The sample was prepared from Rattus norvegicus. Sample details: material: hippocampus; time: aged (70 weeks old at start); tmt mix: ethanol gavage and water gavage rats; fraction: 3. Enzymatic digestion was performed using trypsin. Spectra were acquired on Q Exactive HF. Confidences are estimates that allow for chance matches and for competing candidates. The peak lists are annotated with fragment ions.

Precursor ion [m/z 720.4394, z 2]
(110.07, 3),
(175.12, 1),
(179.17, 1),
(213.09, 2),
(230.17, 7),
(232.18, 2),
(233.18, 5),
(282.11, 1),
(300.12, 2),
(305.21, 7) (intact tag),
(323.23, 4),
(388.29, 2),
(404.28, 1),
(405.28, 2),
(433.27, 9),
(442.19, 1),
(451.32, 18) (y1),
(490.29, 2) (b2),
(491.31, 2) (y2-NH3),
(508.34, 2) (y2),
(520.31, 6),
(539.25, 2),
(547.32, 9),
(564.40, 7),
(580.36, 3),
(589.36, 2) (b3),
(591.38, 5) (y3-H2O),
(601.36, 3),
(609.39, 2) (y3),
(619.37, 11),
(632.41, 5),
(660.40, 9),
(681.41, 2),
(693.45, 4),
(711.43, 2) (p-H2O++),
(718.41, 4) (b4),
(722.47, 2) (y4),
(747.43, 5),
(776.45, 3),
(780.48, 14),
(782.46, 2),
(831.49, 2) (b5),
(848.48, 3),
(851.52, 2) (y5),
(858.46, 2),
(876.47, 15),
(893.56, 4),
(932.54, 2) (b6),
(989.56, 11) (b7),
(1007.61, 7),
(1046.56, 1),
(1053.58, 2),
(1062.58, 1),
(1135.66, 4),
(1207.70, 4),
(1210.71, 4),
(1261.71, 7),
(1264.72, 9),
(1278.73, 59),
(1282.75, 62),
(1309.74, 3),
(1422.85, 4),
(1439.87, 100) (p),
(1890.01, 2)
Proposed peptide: (+304.21)-GQVELTGK(+304.21) - low or (+304.21)-QGVELTGK(+304.21) - low
Apparently also in the isolation window: (+304.21)-QNISEIK(+304.21), 2+, precursor 720.44. Ions: b2 547.32, y2 564.40, b3 660.40, y3 693.45, b4 747.43, y4 780.48, b5 876.47, y5 893.56, y6 1007.61